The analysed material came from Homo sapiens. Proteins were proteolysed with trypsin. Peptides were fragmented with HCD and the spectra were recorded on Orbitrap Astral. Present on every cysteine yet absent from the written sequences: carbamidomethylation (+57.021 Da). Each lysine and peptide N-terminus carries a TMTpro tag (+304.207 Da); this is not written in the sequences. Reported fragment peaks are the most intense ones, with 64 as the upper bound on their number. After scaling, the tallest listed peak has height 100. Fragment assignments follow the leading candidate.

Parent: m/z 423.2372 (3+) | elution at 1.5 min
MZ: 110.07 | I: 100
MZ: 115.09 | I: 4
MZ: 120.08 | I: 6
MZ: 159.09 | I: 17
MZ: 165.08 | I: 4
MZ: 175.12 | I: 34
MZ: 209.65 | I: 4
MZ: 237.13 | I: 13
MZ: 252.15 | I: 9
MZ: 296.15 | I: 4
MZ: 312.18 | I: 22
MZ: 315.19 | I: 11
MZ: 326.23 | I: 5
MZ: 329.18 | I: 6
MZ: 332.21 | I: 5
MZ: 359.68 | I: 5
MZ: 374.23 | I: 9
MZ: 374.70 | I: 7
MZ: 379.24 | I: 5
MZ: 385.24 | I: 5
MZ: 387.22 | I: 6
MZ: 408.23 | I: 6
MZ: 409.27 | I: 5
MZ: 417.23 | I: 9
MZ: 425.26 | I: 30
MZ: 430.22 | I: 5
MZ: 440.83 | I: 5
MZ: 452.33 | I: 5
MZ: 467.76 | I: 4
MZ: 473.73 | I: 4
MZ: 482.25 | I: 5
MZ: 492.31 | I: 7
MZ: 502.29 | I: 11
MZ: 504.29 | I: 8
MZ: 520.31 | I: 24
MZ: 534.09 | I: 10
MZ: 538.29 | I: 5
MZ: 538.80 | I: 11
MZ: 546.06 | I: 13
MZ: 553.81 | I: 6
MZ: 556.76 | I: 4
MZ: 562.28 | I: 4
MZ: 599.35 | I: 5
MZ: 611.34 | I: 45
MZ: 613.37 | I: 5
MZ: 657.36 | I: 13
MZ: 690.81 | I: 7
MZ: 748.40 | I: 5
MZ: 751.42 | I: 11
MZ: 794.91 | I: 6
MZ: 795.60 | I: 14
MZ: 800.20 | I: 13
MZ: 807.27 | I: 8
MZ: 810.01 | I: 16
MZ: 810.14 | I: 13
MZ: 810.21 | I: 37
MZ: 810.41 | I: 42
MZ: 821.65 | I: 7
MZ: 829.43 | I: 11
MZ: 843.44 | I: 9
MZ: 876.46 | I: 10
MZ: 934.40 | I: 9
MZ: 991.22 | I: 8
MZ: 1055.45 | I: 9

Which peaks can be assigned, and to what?
175.12 (y1) | 312.18 (y2) | 425.26 (y3) | 611.34 (y4) | 748.40 (y5) | 374.70 (y5++) | 876.46 (y6) | 520.31 (b2) | 657.36 (b3) | 329.18 (b3++) | 843.44 (b4) | 408.23 (y3-NH3) | 430.22 (y6-NH3++) | 502.29 (b2-H2O) | 538.29 (b6-H2O++) | 492.31 (a2) | 417.23 (p-H2O+++) | 110.07 (H immonium) | 159.09 (W immonium)

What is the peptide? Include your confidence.
* SQHWLHR, probability 99%